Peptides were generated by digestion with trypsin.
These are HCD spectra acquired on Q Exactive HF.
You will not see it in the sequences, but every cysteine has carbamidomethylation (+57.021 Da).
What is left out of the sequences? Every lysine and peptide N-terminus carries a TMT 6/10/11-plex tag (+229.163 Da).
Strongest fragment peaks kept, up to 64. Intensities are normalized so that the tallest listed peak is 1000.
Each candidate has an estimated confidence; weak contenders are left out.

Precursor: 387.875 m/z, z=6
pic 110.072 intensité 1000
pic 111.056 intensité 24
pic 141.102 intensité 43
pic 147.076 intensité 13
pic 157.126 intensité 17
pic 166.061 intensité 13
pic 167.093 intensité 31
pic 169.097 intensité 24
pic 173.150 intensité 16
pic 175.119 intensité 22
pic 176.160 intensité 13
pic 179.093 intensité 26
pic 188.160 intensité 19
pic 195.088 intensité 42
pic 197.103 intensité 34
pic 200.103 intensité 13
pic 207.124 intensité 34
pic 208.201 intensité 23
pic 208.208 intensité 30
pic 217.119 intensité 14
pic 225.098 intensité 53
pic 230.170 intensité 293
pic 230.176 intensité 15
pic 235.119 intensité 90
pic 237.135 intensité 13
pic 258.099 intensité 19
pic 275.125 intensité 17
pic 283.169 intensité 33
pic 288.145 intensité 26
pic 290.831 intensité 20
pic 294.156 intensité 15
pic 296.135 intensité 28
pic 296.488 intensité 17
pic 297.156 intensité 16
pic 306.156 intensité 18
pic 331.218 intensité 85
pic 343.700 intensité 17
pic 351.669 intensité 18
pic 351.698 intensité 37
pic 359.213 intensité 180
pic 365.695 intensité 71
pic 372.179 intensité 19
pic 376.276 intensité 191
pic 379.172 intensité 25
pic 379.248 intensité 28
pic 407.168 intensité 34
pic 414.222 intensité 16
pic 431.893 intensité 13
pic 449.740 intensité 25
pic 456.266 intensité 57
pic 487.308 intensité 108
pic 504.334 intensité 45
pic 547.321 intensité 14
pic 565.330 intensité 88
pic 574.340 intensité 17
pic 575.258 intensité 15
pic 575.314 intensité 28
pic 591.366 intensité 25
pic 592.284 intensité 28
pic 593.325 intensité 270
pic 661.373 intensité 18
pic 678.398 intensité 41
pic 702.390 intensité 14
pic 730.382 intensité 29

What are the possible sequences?
- EPHHPAQTGHVSHSSQK, confident, 99%

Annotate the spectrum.
110.072 (immonium H), 141.102 (int(PA-CO)), 167.093 (int(GH-CO)), 169.097 (int(PA)), 195.088 (int(GH)), 197.103 (int(SH-CO)), 200.103 (int(AQ)), 207.124 (int(PH-CO)), 225.098 (int(SH)), 230.170 (whole tag), 235.119 (int(PH)), 237.135 (int(HV)), 275.125 (int(HH)), 294.156 (int(GHV)), 296.135 (int(TGH)), 297.156 (int(PAQ)), 306.156 (int(HPA)), 331.218 (a1), 359.213 (b1), 365.695 (b4++), 372.179 (int(PHH)), 376.276 (y1), 414.222 (b5++), 449.740 (b6++), 456.266 (b2), 487.308 (y2-NH3), 504.334 (y2), 565.330 (a3), 574.340 (y3-NH3), 575.314 (b3-H2O), 591.366 (y3), 592.284 (int(PAQTGH)), 593.325 (b3), 661.373 (y4-NH3), 678.398 (y4), 702.390 (a4), 730.382 (b4)